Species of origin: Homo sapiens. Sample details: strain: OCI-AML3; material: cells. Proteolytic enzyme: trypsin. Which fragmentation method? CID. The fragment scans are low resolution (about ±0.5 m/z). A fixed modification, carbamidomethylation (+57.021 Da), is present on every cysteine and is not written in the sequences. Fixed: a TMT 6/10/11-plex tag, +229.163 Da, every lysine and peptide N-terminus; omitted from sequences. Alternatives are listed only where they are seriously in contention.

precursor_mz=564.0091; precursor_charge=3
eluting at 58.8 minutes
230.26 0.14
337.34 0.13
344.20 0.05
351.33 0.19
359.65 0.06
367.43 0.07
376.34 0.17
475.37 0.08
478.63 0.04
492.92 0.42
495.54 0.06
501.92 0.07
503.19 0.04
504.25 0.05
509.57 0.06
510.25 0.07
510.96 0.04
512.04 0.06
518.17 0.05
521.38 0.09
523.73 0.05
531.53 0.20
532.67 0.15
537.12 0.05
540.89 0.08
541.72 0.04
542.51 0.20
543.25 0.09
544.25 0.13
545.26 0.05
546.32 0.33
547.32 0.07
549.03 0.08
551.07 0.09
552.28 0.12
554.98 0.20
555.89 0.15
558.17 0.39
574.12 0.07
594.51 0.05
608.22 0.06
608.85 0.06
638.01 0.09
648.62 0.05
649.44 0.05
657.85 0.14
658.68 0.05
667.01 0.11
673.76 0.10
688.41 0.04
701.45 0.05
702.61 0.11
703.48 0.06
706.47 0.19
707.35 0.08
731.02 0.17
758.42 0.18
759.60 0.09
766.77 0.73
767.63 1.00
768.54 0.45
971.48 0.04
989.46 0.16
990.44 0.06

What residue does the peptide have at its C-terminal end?
Lysine (K).

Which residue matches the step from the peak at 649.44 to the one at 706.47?
Measured gap 57.03 versus residue mass 57.02: a match to glycine (G).

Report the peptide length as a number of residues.
Residue count: 10.

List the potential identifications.
1) NKPGEGSSVK - high

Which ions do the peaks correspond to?
y1 at 376.34; y2 at 475.37; y4 at 649.44; y5 at 706.47; y8 at 989.46; y8^2+ at 495.54; b1 at 344.20; b2 at 701.45; b2^2+ at 351.33; b5^2+ at 492.92; b6^2+ at 521.38; b9^2+ at 657.85; y9^2+ or a2 at 673.76; precursor-18^3+ at 558.17; y5 isotope at 707.35; y8 isotope at 990.44